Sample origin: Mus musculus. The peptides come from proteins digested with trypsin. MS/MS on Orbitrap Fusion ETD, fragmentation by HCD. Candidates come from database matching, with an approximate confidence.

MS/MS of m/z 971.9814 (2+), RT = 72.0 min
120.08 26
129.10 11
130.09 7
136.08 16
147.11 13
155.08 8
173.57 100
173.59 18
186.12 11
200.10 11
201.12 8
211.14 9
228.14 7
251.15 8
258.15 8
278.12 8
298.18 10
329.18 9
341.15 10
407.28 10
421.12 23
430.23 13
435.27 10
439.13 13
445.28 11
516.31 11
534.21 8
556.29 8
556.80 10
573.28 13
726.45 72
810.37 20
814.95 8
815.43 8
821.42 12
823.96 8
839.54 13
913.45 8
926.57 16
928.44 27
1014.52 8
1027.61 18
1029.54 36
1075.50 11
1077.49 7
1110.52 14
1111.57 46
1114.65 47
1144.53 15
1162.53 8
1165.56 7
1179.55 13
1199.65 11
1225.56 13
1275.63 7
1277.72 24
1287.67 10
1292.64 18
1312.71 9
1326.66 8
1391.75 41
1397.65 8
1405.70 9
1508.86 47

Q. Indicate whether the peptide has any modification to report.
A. Yes. Present: methylthio (MMTS) blocking on C3.

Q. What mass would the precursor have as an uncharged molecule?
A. M = (m/z − 1.00728) × 2 = 1941.948 Da.

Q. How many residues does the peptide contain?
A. 18 residues.

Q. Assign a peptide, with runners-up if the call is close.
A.
  STC(mmts)TINYSTSLPLAQGIK	confident, 99%

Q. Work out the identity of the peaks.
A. y1-H2O 129.10, y1-NH3 130.09, imm(Y) 136.08, y1 147.11, int SLP 298.18, int TIN 329.18, b4-H2O 421.12, b4 439.13, y4 445.28, y5 516.31, y7 726.45, y8 839.54, y9 926.57, y10 1027.61, y11 1114.65, y12 1277.72, y13 1391.75

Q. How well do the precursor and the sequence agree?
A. Expected m/z 971.9843; deviation -3.0 ppm.

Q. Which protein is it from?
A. Alpha-aminoadipic semialdehyde dehydrogenase (Aldh7a1, Q9DBF1), residues 520 to 537.